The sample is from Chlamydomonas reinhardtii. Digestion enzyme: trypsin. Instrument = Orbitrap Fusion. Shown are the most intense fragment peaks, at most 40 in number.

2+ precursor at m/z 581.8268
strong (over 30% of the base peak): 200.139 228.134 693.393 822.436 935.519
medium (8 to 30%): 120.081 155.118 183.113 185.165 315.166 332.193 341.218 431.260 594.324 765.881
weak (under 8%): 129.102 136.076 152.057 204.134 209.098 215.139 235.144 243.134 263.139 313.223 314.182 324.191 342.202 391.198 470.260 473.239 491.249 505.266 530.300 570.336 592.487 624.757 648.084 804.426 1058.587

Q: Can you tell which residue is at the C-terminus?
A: Lysine, symbol K.

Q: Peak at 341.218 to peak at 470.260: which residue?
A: The peaks are 129.042 apart, matching glutamate (E) with residue mass 129.043.

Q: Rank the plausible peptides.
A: NLLEVYVQGK, 99%

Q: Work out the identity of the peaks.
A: 129.102 is y1-H2O, 136.076 is Imm-Y, 200.139 is a2, 204.134 is y2, 215.139 is internal LE-CO, 228.134 is b2, 235.144 is internal VY-CO, 243.134 is internal LE, 263.139 is internal VY, 313.223 is a3, 314.182 is y3-H2O, 315.166 is y3-NH3, 324.191 is b3-NH3, 332.193 is y3, 341.218 is b3, 342.202 is internal LEV, 391.198 is internal YVQ, 431.260 is y4, 470.260 is b4, 491.249 is internal EVYV, 505.266 is internal LEVY, 594.324 is y5, 693.393 is y6, 804.426 is y7-H2O, 822.436 is y7, 935.519 is y8

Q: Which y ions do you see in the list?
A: y2, y3, y4, y5, y6, y7 and y8.

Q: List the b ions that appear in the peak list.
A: b2, b3 and b4.

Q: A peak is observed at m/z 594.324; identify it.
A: m/z: 594.324 | Ion: y5 | Description: the last 5 residues (YVQGK), charge 1+